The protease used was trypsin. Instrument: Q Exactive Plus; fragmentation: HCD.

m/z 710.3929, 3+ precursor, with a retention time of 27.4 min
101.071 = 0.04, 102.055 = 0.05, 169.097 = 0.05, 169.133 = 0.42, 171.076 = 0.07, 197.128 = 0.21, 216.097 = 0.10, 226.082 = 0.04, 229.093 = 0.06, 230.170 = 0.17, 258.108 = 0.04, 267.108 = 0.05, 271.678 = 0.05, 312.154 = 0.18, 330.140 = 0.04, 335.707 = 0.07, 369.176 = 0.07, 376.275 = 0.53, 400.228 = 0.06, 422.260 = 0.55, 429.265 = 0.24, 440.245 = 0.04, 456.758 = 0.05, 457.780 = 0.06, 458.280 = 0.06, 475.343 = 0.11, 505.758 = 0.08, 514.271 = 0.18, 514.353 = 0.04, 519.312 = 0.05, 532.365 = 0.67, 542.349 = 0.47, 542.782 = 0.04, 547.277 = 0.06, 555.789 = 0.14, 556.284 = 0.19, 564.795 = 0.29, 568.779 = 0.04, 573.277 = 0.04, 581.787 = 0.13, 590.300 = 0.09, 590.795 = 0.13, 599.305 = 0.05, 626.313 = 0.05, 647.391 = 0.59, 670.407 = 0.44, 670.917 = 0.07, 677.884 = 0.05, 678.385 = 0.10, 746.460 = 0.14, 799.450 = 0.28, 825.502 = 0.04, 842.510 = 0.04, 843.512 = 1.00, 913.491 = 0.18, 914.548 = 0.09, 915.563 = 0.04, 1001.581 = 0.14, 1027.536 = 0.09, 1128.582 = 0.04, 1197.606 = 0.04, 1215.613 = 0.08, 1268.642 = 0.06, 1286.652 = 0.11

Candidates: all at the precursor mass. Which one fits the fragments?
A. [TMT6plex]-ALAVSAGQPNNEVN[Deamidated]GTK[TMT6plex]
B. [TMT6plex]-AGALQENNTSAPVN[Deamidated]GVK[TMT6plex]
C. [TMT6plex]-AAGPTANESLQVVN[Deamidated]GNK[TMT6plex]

B; [TMT6plex]-AGALQENNTSAPVN[Deamidated]GVK[TMT6plex]. A count of matched b and y ions gives 1 for A, 19 for B and 2 for C.

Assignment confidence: secure, 99%
Marked peaks: {"843.512": "y6", "532.365": "y3", "647.391": "y4", "422.260": "y6++", "376.275": "y1", "542.349": "b4", "670.407": "b5", "169.133": "PV-CO internal", "799.450": "b6", "429.265": "b3", "197.128": "PV internal", "913.491": "b7", "312.154": "PVN[Deamidated] internal", "230.170": "intact tag", "1001.581": "y8", "746.460": "y5", "1286.652": "b11", "475.343": "y2", "216.097": "NT internal", "1027.536": "b8", "914.548": "y7", "1215.613": "b10", "369.176": "PVN[Deamidated]G internal", "458.280": "y7++ isotope", "457.780": "y7++", "229.093": "NN internal", "1268.642": "b11-H2O", "169.097": "AP internal", "102.055": "imm E", "101.071": "imm Q", "1128.582": "b9", "1197.606": "b10-H2O", "514.353": "y3-H2O", "258.108": "QE internal", "330.140": "NNT internal"}